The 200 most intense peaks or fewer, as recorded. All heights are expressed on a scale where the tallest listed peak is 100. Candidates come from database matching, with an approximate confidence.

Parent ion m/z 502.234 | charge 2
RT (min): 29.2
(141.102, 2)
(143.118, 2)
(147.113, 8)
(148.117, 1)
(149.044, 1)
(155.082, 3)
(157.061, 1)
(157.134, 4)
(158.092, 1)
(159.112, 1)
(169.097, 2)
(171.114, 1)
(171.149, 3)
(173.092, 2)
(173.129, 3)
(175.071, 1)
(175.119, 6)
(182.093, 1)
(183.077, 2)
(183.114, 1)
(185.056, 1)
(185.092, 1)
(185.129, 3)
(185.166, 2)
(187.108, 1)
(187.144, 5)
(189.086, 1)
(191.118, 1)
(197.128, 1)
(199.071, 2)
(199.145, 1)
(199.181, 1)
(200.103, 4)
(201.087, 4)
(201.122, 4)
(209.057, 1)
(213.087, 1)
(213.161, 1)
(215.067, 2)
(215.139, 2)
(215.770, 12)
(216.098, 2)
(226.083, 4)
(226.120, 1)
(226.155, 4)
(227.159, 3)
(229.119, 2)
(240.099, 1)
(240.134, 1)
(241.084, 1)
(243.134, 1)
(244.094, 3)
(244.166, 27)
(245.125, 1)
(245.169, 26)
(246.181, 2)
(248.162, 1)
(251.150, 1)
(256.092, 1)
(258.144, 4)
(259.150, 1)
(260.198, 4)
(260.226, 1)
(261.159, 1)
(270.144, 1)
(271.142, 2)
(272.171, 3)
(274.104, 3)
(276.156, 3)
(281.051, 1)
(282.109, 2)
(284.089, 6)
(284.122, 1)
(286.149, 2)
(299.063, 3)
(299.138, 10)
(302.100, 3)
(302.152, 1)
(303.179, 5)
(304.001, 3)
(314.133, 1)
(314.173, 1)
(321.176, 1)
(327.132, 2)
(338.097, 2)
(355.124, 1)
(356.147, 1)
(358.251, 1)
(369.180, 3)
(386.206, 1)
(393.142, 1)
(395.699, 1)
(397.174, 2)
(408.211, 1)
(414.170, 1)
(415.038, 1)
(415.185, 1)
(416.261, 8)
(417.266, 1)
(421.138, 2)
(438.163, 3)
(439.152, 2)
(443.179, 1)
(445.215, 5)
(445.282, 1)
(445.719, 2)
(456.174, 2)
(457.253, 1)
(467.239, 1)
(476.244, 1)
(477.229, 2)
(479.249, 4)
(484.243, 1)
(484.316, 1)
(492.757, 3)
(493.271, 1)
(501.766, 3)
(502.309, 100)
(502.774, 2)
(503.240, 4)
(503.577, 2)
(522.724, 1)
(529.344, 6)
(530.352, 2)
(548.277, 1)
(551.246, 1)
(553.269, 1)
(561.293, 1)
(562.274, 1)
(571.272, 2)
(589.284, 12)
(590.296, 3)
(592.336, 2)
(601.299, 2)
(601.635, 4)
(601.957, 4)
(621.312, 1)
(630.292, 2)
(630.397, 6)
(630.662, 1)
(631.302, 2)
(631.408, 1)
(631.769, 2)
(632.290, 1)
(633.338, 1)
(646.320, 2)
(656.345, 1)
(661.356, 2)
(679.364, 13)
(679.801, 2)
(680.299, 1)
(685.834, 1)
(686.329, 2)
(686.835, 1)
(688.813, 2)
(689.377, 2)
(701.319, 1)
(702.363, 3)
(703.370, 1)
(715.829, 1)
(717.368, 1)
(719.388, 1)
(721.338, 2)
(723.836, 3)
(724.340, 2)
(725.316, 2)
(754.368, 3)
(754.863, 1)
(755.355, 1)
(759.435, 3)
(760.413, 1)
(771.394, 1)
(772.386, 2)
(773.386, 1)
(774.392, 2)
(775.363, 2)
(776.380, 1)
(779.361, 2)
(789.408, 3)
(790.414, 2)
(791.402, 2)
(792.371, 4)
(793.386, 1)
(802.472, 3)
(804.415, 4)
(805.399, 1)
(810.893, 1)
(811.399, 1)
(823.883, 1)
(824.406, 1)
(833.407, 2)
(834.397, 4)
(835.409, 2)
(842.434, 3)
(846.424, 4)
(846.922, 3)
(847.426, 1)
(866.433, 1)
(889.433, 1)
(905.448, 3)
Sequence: [+42.0106]-GDSLSPEEK - 99%
Formula: C41H66N10O19 | Precursor neutral mass: 1002.453 Da | Order taken from the database: G1-D2, S5-E7
Peak assignments: {"589.28": "y5", "147.11": "y1", "284.09": "b3-H2O", "258.14": "y2-H2O", "702.36": "y6", "276.16": "y2", "274.10": "a3", "302.10": "b3", "789.41": "y7", "215.07": "b2", "397.17": "b4-H2O", "772.39": "y7-NH3", "790.41": "y7 iso1", "571.27": "y5-H2O", "484.24": "y4-H2O", "771.39": "y7-H2O", "415.19": "b4", "703.37": "y6 iso1", "773.39": "y7-NH3 iso1", "259.15": "y2-H2O iso1", "148.12": "y1 iso1"}

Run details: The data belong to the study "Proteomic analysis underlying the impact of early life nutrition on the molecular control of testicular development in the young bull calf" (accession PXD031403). Sampled organism(s): Bos taurus. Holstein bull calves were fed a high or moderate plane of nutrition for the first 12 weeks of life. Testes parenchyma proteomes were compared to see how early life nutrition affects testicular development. Sample conditions: material: testes parenchyma. Protease for the digest: trypsin. The instrument in this experiment was Q Exactive; ions were fragmented by HCD.